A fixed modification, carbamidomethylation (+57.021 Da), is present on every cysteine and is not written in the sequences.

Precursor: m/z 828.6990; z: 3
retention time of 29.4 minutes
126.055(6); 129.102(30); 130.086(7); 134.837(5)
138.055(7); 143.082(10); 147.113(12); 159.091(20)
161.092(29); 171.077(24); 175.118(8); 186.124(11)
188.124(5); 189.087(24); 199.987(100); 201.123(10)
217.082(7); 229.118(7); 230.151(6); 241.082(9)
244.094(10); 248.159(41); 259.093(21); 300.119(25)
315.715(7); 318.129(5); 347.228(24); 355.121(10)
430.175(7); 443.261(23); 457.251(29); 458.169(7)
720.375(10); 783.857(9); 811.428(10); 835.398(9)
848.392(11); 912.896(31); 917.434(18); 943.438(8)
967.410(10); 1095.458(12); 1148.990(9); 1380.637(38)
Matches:
#1 TSEENVEEWSSENKDCNVVTK - 0.99
Modified residues: only the fixed ones; Formula: C101H158N28O43S; Precursor mass error: -0.3 ppm; Bond coverage: 11 of 20; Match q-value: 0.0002
Fragment matches: 129.102 = y1-H2O; 130.086 = y1-NH3; 147.113 = y1; 159.091 = W immonium; 161.092 = a2; 171.077 = b2-H2O; 189.087 = b2; 201.123 = int VT; 217.082 = int SE; 229.118 = int VE; 230.151 = y2-H2O; 241.082 = int EE-H2O; 244.094 = int EN; 248.159 = y2; 259.093 = int EE; 300.119 = b3-H2O; 318.129 = b3; 347.228 = y3; 720.375 = y6; 783.857 = y13^2; 835.398 = y7; 848.392 = y14^2; 912.896 = y15^2; 1380.637 = y12

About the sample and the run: organism=Apis mellifera. Proteins were subjected to digestion with trypsin. Mass spectrometer used: Q Exactive.